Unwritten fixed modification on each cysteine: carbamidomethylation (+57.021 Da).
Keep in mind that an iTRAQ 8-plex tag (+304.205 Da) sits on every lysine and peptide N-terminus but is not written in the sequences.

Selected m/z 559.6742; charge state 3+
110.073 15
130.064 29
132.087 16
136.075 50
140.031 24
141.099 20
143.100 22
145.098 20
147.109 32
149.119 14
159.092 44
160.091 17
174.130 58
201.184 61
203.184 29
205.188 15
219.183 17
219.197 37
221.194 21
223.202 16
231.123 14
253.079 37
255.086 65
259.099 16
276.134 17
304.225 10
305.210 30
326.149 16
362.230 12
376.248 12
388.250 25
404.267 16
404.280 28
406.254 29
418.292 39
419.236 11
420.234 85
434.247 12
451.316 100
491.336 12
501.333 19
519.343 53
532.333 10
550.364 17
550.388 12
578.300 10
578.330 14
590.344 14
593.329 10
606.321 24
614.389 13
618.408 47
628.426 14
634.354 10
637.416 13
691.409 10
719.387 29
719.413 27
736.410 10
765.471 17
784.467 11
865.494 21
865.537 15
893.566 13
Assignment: TLVFQFSVK [0.95]
Error: -6.8 ppm
Share of listed intensity explained: 20%
Bonds covered: 7 of 8
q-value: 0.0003
Precursor neutral mass: 1676.001 Da
Order not fixed by the main ion series: Q5-F6
Interpreted peaks: 305.210 (cleaved tag); 406.254 (b1); 451.316 (y1); 501.333 (b2-H2O); 519.343 (b2); 550.388 (y2); 618.408 (b3); 637.416 (y3); 765.471 (b4)

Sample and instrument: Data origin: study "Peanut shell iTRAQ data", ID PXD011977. The sample is from Arachis hypogaea. Recorded for this sample: run type: fraction series; material: shell; extract: high-pH reversed-phase peptide fraction; itraq channels: mixed treatment conditions. Peptides were produced with trypsin as the protease. Recorded on TripleTOF 5600.